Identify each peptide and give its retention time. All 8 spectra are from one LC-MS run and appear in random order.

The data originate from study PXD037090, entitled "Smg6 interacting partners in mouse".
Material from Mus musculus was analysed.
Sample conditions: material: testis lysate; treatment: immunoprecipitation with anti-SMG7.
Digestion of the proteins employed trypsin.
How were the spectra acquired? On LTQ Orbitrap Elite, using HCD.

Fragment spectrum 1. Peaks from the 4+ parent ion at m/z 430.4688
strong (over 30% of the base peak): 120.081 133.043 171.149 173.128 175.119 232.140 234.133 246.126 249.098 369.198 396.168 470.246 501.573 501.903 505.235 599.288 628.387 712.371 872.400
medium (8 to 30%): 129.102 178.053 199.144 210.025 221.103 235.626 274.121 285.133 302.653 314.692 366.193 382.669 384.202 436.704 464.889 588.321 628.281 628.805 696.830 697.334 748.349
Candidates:
1. VVQHFVHC[+57.0215]IETHGR, firm, 99%
Annotated peaks: {"171.149": "a2", "599.288": "y5", "470.246": "y4", "505.235": "y8^2+", "712.371": "y6", "872.400": "y7", "120.081": "immonium F", "232.140": "y2", "246.126": "int. C[+57.0215]I-CO", "369.198": "y3", "175.119": "y1", "133.043": "immonium C(cam)", "436.704": "y7^2+", "697.334": "y11^2+ M+1", "384.202": "int. HFV", "285.133": "int. HF", "696.830": "y11^2+", "199.144": "b2", "464.889": "y11^3+", "235.626": "y4^2+", "274.121": "int. C[+57.0215]I"}
Eluted at 12.0 min

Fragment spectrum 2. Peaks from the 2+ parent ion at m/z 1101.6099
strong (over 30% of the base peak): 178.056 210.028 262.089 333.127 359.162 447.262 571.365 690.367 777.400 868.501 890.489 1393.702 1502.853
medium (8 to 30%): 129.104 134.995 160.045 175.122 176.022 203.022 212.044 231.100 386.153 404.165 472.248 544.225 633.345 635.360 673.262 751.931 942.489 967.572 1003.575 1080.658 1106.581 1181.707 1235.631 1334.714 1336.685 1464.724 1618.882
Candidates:
1. TEQLLDPSHTLVPAEPVSLR, good, 90%
Annotated peaks: {"868.501": "y8", "1502.853": "y14", "359.162": "b3", "571.365": "y5", "1334.714": "b12", "472.248": "b4", "967.572": "y9", "1181.707": "y11", "1080.658": "y10", "751.931": "y14^2+", "635.360": "int. PSHTLV", "175.122": "y1", "231.100": "b2"}
Eluted at 23.2 min

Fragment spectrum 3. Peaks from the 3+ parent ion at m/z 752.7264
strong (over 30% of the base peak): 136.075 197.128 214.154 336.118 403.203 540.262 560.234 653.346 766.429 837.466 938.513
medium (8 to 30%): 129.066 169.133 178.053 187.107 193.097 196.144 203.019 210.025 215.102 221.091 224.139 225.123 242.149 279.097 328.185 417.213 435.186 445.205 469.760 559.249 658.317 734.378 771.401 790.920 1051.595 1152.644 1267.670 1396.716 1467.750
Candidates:
1. QIGYDVLAEDTITALLHNNR, firm, 99%
Annotated peaks: {"214.154": "a2", "938.513": "y8", "336.118": "int. GYD", "540.262": "y4", "136.075": "immonium Y", "653.346": "y5", "837.466": "y7", "766.429": "y6", "560.234": "b5-NH3", "403.203": "y3", "193.097": "int. GY-CO", "734.378": "y13^2+", "242.149": "b2", "1051.595": "y9", "790.920": "y14^2+", "221.091": "int. GY", "1467.750": "y13", "1267.670": "y11", "559.249": "b5-H2O", "1152.644": "y10", "445.205": "b4-NH3", "225.123": "b2-NH3", "1396.716": "y12", "435.186": "int. GYDV", "279.097": "int. YD", "215.102": "int. DV", "658.317": "b6-H2O", "771.401": "b7-H2O", "187.107": "int. DV-CO", "469.760": "y8^2+", "328.185": "int. DVL", "224.139": "b2-H2O"}
Eluted at 32.1 min

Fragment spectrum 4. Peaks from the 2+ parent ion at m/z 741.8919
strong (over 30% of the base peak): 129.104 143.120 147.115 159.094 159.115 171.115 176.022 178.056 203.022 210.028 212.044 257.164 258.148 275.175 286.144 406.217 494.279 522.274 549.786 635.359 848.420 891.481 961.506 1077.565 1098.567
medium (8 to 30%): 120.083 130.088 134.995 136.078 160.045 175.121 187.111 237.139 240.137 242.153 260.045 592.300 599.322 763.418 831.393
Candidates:
1. GLDVHIQQWMQK, good, 90%
Annotated peaks: {"129.104": "y1-H2O", "286.144": "b3", "522.274": "b5", "258.148": "a3", "159.094": "immonium W", "961.506": "y7", "147.115": "y1", "635.359": "b6", "848.420": "y6", "891.481": "b8", "549.786": "y8^2+", "143.120": "a2", "1098.567": "y8", "406.217": "y3", "257.164": "y2-H2O", "171.115": "b2", "494.279": "a5", "1077.565": "b9", "275.175": "y2", "831.393": "y6-NH3", "130.088": "y1-NH3", "592.300": "y4", "763.418": "b7", "237.139": "int. VH", "242.153": "int. IQ", "599.322": "y9^2+"}
Eluted at 21.5 min

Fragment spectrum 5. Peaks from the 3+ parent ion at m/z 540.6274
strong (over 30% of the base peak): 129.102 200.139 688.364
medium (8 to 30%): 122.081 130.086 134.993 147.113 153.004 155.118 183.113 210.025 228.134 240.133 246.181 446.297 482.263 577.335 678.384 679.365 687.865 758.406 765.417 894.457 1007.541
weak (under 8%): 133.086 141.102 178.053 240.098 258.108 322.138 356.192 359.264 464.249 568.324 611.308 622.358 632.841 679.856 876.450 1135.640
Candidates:
1. NLQEKLESTMSLVK, firm, 99%
Annotated peaks: {"200.139": "a2", "129.102": "y1-H2O", "688.364": "y12-NH3^2+", "147.113": "y1", "765.417": "y7", "894.457": "y8", "246.181": "y2", "687.865": "y12-H2O^2+", "1007.541": "y9", "130.086": "y1-NH3", "446.297": "y4", "228.134": "b2", "577.335": "y5", "678.384": "y6", "240.098": "int. QE-H2O", "568.324": "y10^2+", "359.264": "y3", "632.841": "y11^2+", "1135.640": "y10", "258.108": "int. QE", "356.192": "b3", "876.450": "y8-H2O"}
Eluted at 23.5 min

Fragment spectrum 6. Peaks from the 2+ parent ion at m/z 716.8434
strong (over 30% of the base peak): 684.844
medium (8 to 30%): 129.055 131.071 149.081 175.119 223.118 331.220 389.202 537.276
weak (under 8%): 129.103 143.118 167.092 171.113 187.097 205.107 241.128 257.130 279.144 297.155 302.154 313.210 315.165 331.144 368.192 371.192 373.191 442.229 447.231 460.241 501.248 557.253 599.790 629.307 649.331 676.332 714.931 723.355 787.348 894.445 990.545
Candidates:
1. AVMAQQPNM[+15.9949]DRR, firm, 99%
Annotated peaks: {"684.844": "precursor-CH4SO^2+", "331.220": "y2", "175.119": "y1", "302.154": "b3", "171.113": "b2", "373.191": "b4", "787.348": "y6-NH3", "629.307": "b6", "143.118": "a2", "501.248": "b5", "313.210": "y2-H2O"}
Eluted at 7.2 min

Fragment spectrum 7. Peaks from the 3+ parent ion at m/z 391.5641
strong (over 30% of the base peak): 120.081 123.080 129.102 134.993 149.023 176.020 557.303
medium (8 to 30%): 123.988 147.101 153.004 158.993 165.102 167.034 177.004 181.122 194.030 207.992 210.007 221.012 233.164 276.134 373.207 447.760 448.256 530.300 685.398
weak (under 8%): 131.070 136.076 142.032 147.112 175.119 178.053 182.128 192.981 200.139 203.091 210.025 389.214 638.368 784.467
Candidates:
1. LFQVKPANQK, firm, 99%
Annotated peaks: {"120.081": "immonium F", "129.102": "y1-H2O", "557.303": "y5", "233.164": "a2", "448.256": "y8-NH3^2+", "685.398": "y6", "530.300": "y9^2+", "784.467": "b7", "389.214": "b3", "147.112": "y1"}
Eluted at 11.4 min

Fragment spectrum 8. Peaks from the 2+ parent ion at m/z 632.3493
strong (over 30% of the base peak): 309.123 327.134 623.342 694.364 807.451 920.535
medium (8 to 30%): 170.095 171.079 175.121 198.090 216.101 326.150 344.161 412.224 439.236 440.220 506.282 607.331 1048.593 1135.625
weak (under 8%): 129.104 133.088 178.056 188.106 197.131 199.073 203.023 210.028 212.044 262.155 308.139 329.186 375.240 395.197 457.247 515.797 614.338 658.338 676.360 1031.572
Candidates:
1. QSQLLSTMLSR, good, 90%
Annotated peaks: {"694.364": "y6", "807.451": "y7", "327.134": "b3-NH3", "623.342": "precursor-H2O^2+", "920.535": "y8", "1048.593": "y9", "198.090": "b2-H2O", "607.331": "y5", "440.220": "b4-NH3", "326.150": "b3-H2O", "216.101": "b2", "344.161": "b3", "439.236": "b4-H2O", "506.282": "y4", "175.121": "y1", "1135.625": "y10", "262.155": "y2", "375.240": "y3", "188.106": "a2", "199.073": "b2-NH3", "1031.572": "y9-NH3", "329.186": "int. SQL", "515.797": "y9-H2O^2+", "457.247": "b4", "676.360": "y6-H2O"}
Eluted at 22.3 min